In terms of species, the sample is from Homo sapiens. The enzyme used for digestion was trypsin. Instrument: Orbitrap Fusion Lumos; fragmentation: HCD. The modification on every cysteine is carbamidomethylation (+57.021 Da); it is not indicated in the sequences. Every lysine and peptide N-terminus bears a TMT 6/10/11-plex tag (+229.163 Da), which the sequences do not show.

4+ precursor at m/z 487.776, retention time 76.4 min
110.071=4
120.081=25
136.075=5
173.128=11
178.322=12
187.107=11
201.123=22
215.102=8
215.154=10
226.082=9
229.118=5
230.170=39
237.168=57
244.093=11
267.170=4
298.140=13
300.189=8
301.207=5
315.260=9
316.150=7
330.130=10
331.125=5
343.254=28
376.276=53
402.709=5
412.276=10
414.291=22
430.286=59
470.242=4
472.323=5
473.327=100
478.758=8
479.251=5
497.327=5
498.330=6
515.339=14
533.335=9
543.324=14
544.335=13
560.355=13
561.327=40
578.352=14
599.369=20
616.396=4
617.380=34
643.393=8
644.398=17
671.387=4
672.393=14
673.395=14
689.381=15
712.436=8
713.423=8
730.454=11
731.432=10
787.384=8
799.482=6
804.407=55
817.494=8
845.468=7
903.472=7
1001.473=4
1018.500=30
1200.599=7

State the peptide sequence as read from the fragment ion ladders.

The precursor, m/z 487.776 with charge state 4+, has neutral mass 1947.075 Da.

Start at 19.018 (water plus a proton) and follow the y series from the C-terminus:
y1 376.276: +357.258 = K(+229.16)
y2 473.327: +97.051 = P
y3 560.355: +87.028 = S
y4 617.380: +57.025 = G
y5 730.454: +113.074 = L/I
y6 817.494: +87.040 = S
MH+ exceeds the last y ion by 1130.59, corresponding to unidentified residues

b ladder from the N-terminus, baseline proton = 1.007:
b1 343.254: +342.247 = L/I with the terminal +229.16
b2 430.286: +87.032 = S
b3 561.327: +131.041 = M
b4 689.381: +128.054 = Q
b5 804.407: +115.026 = D
b6 903.472: +99.065 = V
b7 1018.500: +115.028 = D

The complement of y 817.494 lies 113.10 from b 1018.500: L/I

Assigned peptide ISMQDVDLSLGSPK, theoretical mass 1947.075 Da. Caveat: nothing in these steps tells L from I.

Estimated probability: 0.99
Assignments: 173.128 is internal LS-CO | 187.107 is internal DV-CO | 201.123 is internal LS | 215.102 is internal DV | 229.118 is internal DL | 230.170 is tag ion | 237.168 is y(2)²⁺ | 244.093 is internal QD | 298.140 is internal DLS-H2O | 300.189 is y(4)-H2O²⁺ | 315.260 is a(1) | 316.150 is internal DLS | 330.130 is internal DVD | 343.254 is b(1) | 376.276 is y(1) | 412.276 is b(2)-H2O | 430.286 is b(2) | 473.327 is y(2) | 533.335 is a(3) | 543.324 is b(3)-H2O | 560.355 is y(3) | 561.327 is b(3) | 599.369 is y(4)-H2O | 617.380 is y(4) | 671.387 is b(4)-H2O | 689.381 is b(4) | 730.454 is y(5) | 787.384 is b(5)-NH3 | 799.482 is y(6)-H2O | 804.407 is b(5) | 817.494 is y(6) | 903.472 is b(6) | 1001.473 is b(7)-NH3 | 1018.500 is b(7) | 1200.599 is b(9)-H2O